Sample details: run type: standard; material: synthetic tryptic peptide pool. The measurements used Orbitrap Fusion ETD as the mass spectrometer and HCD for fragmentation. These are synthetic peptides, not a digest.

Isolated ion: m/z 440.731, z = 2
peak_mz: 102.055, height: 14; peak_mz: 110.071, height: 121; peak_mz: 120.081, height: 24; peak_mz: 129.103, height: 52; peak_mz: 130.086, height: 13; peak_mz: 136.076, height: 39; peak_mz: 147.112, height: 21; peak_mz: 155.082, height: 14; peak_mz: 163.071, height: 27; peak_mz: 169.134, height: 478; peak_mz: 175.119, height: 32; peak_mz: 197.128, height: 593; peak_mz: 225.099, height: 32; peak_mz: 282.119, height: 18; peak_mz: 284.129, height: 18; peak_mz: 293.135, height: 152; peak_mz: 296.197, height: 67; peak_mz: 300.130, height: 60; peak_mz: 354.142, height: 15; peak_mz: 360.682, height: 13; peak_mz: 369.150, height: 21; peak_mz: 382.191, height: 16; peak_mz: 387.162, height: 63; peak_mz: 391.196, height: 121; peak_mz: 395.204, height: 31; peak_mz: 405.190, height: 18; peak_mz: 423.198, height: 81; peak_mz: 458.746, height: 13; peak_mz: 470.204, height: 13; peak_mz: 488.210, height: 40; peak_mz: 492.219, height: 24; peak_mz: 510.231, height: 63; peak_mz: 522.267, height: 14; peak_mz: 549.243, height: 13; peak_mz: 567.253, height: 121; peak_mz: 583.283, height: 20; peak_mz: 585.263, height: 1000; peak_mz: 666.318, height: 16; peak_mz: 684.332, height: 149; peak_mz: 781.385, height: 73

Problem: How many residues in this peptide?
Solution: 9 residues.

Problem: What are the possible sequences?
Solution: {"VPVPTSHSG": 0.99}

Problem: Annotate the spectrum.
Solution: 110.071 -> immonium H; 163.071 -> y2; 169.134 -> a2; 197.128 -> b2; 225.099 -> internal-SH; 282.119 -> y3-H2O; 284.129 -> y6-H2O 2+; 293.135 -> y6 2+; 296.197 -> b3; 300.130 -> y3; 369.150 -> y4-H2O; 382.191 -> y8-H2O 2+; 387.162 -> y4; 391.196 -> y8 2+; 423.198 -> internal-PTSH; 470.204 -> y5-H2O; 488.210 -> y5; 510.231 -> internal-PTSHS; 567.253 -> y6-H2O; 585.263 -> y6; 666.318 -> y7-H2O; 684.332 -> y7; 781.385 -> y8

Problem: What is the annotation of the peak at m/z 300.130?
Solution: The peak at m/z 300.130 comes from y3, that is, the last 3 residues (HSG), charge 1+.

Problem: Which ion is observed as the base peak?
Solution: m/z 585.263 is labelled y6, which refers to the last 6 residues (PTSHSG), charge 1+.

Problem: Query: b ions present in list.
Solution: b2 and b3.